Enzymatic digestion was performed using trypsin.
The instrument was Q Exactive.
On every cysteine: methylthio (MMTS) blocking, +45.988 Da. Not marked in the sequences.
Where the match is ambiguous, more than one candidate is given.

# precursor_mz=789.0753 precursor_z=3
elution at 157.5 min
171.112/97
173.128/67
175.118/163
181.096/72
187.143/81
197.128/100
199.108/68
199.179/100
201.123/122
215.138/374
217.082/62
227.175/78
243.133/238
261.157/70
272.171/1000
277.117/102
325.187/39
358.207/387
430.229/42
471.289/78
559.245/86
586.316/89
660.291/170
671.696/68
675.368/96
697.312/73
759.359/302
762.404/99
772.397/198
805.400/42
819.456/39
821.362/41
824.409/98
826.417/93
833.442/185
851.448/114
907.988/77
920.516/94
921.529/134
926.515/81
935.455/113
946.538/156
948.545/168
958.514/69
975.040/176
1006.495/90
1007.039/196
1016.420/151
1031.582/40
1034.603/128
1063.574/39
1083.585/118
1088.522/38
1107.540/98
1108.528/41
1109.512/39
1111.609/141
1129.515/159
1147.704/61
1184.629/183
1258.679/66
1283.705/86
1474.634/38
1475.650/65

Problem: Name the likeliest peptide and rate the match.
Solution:
  KPLNPVLGEYFTAYWDLPNK | near certain

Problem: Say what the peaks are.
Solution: 261.16 y2 +NK | 358.21 y3 +P | 471.29 y4 +L | 586.32 y5 +D | 772.40 y6 +W | 935.46 y7 +Y | 1006.50 y8 +A | 1107.54 y9 +T | 948.55 b9 | 1111.61 b10 +Y | 1258.68 b11 +F

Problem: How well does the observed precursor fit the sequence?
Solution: The m/z calculates to 789.0791, so the error is -4.8 ppm.